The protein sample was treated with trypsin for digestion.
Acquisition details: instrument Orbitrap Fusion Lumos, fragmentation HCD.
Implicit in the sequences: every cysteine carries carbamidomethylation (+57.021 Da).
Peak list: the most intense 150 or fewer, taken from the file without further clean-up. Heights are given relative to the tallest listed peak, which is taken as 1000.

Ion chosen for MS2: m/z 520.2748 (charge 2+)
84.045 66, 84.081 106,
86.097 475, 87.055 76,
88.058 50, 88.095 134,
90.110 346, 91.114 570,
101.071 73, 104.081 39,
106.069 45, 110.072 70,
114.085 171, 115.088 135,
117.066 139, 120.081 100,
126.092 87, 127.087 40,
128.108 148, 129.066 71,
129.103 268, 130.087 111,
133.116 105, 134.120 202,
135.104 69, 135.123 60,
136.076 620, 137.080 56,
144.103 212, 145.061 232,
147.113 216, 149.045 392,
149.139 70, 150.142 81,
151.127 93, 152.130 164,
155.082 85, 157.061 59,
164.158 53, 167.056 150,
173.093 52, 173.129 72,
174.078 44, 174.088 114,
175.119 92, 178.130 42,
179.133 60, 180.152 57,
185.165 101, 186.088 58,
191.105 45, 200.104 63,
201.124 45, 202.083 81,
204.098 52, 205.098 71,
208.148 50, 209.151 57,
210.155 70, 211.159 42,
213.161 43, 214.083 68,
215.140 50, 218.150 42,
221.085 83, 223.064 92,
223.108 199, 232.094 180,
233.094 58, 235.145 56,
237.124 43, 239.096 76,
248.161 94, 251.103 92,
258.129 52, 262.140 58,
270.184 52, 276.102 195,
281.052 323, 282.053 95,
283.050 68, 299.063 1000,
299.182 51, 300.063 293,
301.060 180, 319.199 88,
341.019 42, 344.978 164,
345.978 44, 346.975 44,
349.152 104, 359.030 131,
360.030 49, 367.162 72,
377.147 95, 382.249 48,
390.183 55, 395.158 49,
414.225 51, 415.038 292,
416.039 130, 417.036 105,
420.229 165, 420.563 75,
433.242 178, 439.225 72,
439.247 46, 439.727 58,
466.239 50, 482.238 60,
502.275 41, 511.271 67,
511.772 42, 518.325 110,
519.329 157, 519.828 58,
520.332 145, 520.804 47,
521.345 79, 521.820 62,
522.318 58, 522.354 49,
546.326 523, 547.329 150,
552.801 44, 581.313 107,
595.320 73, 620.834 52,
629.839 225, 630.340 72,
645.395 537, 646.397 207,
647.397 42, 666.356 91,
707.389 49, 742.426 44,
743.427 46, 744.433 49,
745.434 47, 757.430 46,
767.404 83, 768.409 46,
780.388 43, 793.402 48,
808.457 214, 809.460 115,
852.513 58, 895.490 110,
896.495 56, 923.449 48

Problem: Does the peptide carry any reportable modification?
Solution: Nope.

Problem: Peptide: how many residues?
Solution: It has 10 residues.

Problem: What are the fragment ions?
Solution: 84.081 Imm-K-NH3, 86.097 Imm-L/I, 87.055 Imm-N, 117.066 a2, 129.103 y1-H2O, 130.087 y1-NH3, 136.076 Imm-Y, 137.080 Imm-Y 13C, 145.061 b2, 147.113 y1, 204.098 a3, 214.083 b3-H2O, 232.094 b3, 248.161 y2, 319.199 y3, 367.162 a4, 377.147 b4-H2O, 395.158 b4, 433.242 y4, 439.247 y8-H2O 2+, 511.271 precursor-H2O 2+, 511.772 precursor-H2O 2+ 13C, 546.326 y5, 547.329 y5 13C, 645.395 y6, 646.397 y6 13C, 647.397 y6 13C2, 808.457 y7, 809.460 y7 13C, 895.490 y8, 896.495 y8 13C

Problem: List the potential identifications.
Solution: SGSYVLNATK
Confidence: 99%

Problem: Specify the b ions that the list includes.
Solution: b2, b3 and b4.

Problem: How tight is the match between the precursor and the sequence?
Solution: m/z calculated: 520.2746. Resulting error: +0.5 ppm.

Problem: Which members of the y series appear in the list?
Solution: y1, y2, y3, y4, y5, y6, y7 and y8.